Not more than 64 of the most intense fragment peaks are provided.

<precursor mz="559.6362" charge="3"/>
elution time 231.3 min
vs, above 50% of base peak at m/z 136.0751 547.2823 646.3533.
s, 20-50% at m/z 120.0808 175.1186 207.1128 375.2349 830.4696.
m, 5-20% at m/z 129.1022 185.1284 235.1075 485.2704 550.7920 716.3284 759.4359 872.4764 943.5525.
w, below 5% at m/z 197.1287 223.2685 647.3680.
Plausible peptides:
1) AYSAGNAVIALVGDLSR (0.75)
2) AYTGGNAVIALVGDLSR (0.15)
The fragments do not clearly separate these candidates.
Precursor neutral mass: 1675.887 Da
Interpreted peaks, taking the likeliest candidate: 175.12 (y_1), 375.23 (y_3), 547.28 (y_5), 646.35 (y_6), 759.44 (y_7), 830.47 (y_8), 943.55 (y_9), 235.11 (b_2), 716.33 (b_8-H2O), 207.11 (a_2), 185.13 (IA internal), 136.08 (Y immonium)

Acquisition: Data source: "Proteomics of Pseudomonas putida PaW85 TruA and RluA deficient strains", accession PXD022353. The sample was prepared from Pseudomonas putida KT2440. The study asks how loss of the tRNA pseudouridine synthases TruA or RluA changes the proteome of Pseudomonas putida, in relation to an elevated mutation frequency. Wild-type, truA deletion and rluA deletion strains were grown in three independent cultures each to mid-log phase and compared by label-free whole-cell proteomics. Sample details: strain: PaW85 (KT2440 isogenic); material: whole cells; genotype: rluA deletion; medium: M9 glucose + casamino acids; time: mid-log phase. Digestion of the proteins employed trypsin. The peptides were measured on LTQ Orbitrap XL.